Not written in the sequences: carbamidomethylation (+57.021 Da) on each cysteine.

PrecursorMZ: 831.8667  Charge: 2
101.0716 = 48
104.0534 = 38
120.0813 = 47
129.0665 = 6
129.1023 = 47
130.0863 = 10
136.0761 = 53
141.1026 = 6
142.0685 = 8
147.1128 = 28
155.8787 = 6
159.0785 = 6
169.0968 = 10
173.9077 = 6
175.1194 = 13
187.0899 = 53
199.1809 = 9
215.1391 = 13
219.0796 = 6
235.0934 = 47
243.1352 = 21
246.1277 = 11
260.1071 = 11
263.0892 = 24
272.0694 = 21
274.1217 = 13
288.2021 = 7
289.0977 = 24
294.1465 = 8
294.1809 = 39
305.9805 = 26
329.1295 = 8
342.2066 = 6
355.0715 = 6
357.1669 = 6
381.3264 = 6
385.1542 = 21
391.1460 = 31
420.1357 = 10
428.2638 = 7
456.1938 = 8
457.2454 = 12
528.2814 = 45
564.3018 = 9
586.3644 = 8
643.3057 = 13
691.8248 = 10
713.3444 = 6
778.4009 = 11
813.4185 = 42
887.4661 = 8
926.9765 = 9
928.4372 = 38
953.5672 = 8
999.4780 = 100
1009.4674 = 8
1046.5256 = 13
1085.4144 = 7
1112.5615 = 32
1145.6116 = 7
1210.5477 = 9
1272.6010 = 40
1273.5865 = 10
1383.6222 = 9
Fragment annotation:
147.1128 y1
294.1809 y2
457.2454 y3
528.2814 y4
643.3057 y5
813.4185 y7
928.4372 y8
999.4780 y9
1112.5615 y10
1272.6010 y11
263.0892 b2
391.1460 b3
129.1023 y1-H2O
130.0863 y1-NH3
1383.6222 y12-NH3
691.8248 y12-H2O^2+
235.0934 a2
246.1277 internal CI-CO
260.1071 internal MQ
274.1217 internal CI
289.0977 internal QC
420.1357 internal MQC
101.0716 immonium Q
104.0534 immonium M
120.0813 immonium F
136.0761 immonium Y
Peptide call: MMQCIADGLDAYFK
Estimated probability: 99%
Runners-up: -
PTMs: only the fixed ones | Calculated mass: 1661.7252 Da | Precursor error: -3.8 ppm | Explained intensity: 67% | Cleavages seen: 11 of 13 | Taxon: Clostridioides difficile | Observed mass: 1661.719 Da

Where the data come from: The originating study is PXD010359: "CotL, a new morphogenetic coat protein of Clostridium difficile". Taxon: Clostridioides difficile 630. Sample details: strain: 630; material: spores; extract: total spore proteins, urea 8 M. Digestion enzyme: trypsin. Acquisition: HCD on Q Exactive HF.